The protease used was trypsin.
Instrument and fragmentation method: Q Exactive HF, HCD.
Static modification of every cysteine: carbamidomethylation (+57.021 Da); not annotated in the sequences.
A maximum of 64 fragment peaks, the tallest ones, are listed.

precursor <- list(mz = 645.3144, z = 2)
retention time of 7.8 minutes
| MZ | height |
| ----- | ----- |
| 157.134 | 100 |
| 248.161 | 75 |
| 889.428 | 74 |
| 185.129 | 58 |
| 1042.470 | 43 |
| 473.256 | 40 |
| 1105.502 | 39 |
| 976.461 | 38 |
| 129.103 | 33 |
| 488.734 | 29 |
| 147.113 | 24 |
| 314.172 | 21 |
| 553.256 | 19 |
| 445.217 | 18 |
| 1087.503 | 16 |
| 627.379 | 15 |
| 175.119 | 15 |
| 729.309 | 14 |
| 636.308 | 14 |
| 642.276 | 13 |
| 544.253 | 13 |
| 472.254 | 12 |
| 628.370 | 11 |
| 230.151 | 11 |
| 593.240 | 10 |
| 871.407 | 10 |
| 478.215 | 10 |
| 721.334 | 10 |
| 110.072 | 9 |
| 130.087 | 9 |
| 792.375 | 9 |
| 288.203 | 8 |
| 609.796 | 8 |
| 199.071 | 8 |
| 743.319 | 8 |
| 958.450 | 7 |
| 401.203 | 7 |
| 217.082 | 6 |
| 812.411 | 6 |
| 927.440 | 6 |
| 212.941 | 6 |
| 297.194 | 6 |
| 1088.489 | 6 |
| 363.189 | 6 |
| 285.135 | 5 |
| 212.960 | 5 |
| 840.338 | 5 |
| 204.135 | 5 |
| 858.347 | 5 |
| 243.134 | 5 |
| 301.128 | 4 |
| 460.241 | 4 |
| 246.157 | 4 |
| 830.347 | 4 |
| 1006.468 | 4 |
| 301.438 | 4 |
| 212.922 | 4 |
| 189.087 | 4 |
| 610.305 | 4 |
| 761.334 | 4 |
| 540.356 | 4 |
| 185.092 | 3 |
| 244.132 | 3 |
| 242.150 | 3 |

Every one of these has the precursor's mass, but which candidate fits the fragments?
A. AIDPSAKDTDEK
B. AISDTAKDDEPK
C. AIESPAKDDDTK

Option C.

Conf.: 99%
Peak annotations:
m/z 129.103: y1-H2O+
m/z 130.087: y1-NH3+
m/z 147.113: y1+
m/z 157.134: a2+
m/z 185.092: int SP
m/z 185.129: b2+
m/z 189.087: int ES-CO
m/z 199.071: int ES-H2O
m/z 217.082: int ES
m/z 230.151: y2-H2O+
m/z 243.134: int IE
m/z 244.132: int KD
m/z 248.161: y2+
m/z 297.194: int PAK
m/z 314.172: b3+
m/z 363.189: y3+
m/z 401.203: b4+
m/z 445.217: y8++
m/z 478.215: y4+
m/z 488.734: y9++
m/z 544.253: y10-H2O++
m/z 553.256: y10++
m/z 593.240: y5+
m/z 609.796: y11++
m/z 636.308: parent-H2O++
m/z 642.276: int PAKDDD
m/z 721.334: y6+
m/z 792.375: y7+
m/z 812.411: b8+
m/z 889.428: y8+
m/z 927.440: b9+
m/z 958.450: y9-H2O+
m/z 976.461: y9+
m/z 1042.470: b10+
m/z 1105.502: y10+